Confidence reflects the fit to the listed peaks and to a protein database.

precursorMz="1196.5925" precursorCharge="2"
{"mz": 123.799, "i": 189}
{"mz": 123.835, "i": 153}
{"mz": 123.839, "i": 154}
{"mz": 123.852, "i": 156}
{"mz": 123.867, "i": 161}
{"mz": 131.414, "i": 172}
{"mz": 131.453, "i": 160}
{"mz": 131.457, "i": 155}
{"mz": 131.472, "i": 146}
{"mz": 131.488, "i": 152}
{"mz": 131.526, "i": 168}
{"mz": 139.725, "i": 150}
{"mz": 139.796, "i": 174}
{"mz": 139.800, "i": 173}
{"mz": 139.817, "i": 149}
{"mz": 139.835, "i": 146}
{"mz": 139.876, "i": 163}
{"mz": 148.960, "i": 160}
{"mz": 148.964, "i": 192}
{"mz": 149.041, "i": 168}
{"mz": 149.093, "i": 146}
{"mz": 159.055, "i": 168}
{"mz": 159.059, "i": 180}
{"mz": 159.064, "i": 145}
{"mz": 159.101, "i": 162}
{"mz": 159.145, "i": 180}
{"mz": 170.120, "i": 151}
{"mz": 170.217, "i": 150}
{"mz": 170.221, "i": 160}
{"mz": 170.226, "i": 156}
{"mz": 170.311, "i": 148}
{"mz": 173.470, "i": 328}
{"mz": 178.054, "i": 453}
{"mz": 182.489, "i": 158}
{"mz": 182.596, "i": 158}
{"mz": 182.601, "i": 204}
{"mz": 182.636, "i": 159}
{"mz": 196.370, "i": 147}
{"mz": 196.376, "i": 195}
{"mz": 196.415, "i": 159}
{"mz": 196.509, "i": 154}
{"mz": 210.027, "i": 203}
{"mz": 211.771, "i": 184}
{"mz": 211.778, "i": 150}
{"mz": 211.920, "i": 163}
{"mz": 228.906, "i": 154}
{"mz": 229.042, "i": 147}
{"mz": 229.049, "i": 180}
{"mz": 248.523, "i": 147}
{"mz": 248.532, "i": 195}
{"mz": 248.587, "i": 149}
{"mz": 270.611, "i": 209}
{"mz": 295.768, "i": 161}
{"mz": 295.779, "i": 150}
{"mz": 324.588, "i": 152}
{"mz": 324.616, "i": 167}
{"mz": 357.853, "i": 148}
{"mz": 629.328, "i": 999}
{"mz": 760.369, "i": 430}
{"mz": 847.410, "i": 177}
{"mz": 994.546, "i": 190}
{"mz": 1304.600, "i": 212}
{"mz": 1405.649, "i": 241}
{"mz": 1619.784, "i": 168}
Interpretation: TTDVTGVVTLTGGAEMVMPGDNVK [possible]
Peak assignments:
{"mz": 123.799, "i": 189} [?]
{"mz": 123.835, "i": 153} [?]
{"mz": 123.839, "i": 154} [?]
{"mz": 123.852, "i": 156} [?]
{"mz": 123.867, "i": 161} [?]
{"mz": 131.414, "i": 172} [?]
{"mz": 131.453, "i": 160} [?]
{"mz": 131.457, "i": 155} [?]
{"mz": 131.472, "i": 146} [?]
{"mz": 131.488, "i": 152} [?]
{"mz": 131.526, "i": 168} [?]
{"mz": 139.725, "i": 150} [?]
{"mz": 139.796, "i": 174} [?]
{"mz": 139.800, "i": 173} [?]
{"mz": 139.817, "i": 149} [?]
{"mz": 139.835, "i": 146} [?]
{"mz": 139.876, "i": 163} [?]
{"mz": 148.960, "i": 160} [?]
{"mz": 148.964, "i": 192} [?]
{"mz": 149.041, "i": 168} [?]
{"mz": 149.093, "i": 146} [?]
{"mz": 159.055, "i": 168} [?]
{"mz": 159.059, "i": 180} [?]
{"mz": 159.064, "i": 145} [?]
{"mz": 159.101, "i": 162} [?]
{"mz": 159.145, "i": 180} [?]
{"mz": 170.120, "i": 151} [?]
{"mz": 170.217, "i": 150} [?]
{"mz": 170.221, "i": 160} [?]
{"mz": 170.226, "i": 156} [?]
{"mz": 170.311, "i": 148} [?]
{"mz": 173.470, "i": 328} [?]
{"mz": 178.054, "i": 453} [?]
{"mz": 182.489, "i": 158} [?]
{"mz": 182.596, "i": 158} [?]
{"mz": 182.601, "i": 204} [?]
{"mz": 182.636, "i": 159} [?]
{"mz": 196.370, "i": 147} [?]
{"mz": 196.376, "i": 195} [?]
{"mz": 196.415, "i": 159} [?]
{"mz": 196.509, "i": 154} [?]
{"mz": 210.027, "i": 203} [?]
{"mz": 211.771, "i": 184} [?]
{"mz": 211.778, "i": 150} [?]
{"mz": 211.920, "i": 163} [?]
{"mz": 228.906, "i": 154} [?]
{"mz": 229.042, "i": 147} [?]
{"mz": 229.049, "i": 180} [?]
{"mz": 248.523, "i": 147} [?]
{"mz": 248.532, "i": 195} [?]
{"mz": 248.587, "i": 149} [?]
{"mz": 270.611, "i": 209} [?]
{"mz": 295.768, "i": 161} [?]
{"mz": 295.779, "i": 150} [?]
{"mz": 324.588, "i": 152} [?]
{"mz": 324.616, "i": 167} [?]
{"mz": 357.853, "i": 148} [?]
{"mz": 629.328, "i": 999} [y6]
{"mz": 760.369, "i": 430} [y7]
{"mz": 847.410, "i": 177} [?]
{"mz": 994.546, "i": 190} [?]
{"mz": 1304.600, "i": 212} [y13]
{"mz": 1405.649, "i": 241} [y14]
{"mz": 1619.784, "i": 168} [y16]

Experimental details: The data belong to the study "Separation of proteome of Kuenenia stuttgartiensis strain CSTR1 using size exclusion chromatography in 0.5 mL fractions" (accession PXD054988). The biological material was derived from Candidatus Kuenenia stuttgartensis. Sample details: run type: fraction series; strain: CSTR1; material: cell extract; extract: size exclusion fraction F17 (0.5 mL); fraction: F17. The proteins were cleaved with trypsin. Instrument: Orbitrap Fusion; fragmentation: HCD.